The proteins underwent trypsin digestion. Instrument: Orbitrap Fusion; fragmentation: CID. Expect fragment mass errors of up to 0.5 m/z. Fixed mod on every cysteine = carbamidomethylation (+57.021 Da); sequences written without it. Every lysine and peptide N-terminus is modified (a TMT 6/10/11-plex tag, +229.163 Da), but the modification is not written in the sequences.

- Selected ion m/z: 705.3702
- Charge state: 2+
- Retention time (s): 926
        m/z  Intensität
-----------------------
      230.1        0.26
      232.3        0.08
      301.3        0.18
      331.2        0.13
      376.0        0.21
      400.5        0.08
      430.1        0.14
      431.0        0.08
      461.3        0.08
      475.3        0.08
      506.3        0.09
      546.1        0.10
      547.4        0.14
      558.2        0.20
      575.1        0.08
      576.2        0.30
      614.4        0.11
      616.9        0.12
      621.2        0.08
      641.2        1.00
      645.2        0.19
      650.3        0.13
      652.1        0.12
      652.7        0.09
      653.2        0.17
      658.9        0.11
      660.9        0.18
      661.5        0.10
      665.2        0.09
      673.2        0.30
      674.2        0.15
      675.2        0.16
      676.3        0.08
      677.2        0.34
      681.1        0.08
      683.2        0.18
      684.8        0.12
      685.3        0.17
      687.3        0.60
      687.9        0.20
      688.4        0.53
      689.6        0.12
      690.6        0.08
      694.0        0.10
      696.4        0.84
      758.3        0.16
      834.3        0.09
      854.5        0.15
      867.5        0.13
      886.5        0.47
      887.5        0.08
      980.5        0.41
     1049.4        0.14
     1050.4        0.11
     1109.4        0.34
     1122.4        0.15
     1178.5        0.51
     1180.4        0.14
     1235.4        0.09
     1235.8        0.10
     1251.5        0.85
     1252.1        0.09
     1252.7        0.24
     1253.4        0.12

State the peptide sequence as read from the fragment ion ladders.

The neutral mass calculated from the precursor m/z 705.3702 and charge 2+ is 1408.726 Da.

Starting from water plus a proton (19.018), the y series reads from the C-terminus:
y2 232.3: +213.3 = possibly G + R, or N + V (order not shown)
y? 652.1: +419.8 = a gap, not read here
y? 980.5: +328.4 = a gap, not read here
y? 1109.4: +128.9 = E
The whole peptide (MH+) lies 300.3 above the last y ion, matching A with the terminal +229.16

Series: b; read from: N-terminus; start: a proton (1.007):
b1 301.3: +300.3 = A with the terminal +229.16
b2 430.1: +128.8 = E
b4 645.2: +215.1 = possibly N + T, or Q + S (order not shown)
b5 758.3: +113.1 = L/I
b6 886.5: +128.2 = Q
b7 1049.4: +162.9 = Y
b8 1178.5: +129.1 = E
b9 1235.4: +56.9 = G
From the last b ion to the whole peptide (MH+, less water): 156.3 = R

From these steps alone: AE{215.1}LQYEGR. I and L are not distinguished.

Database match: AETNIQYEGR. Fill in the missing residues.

215.1: TN, 215.091 by calculation
The peptide's calculated mass is 1408.715 Da.

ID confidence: secure
Peak identities: 232.3 -> y2, 301.3 -> b1, 430.1 -> b2, 645.2 -> b4, 652.1 -> y5, 696.4 -> precursor-H2O^2, 758.3 -> b5, 886.5 -> b6, 887.5 -> b6 M+1, 980.5 -> y8, 1049.4 -> b7, 1050.4 -> b7 M+1, 1109.4 -> y9, 1178.5 -> b8, 1235.4 -> b9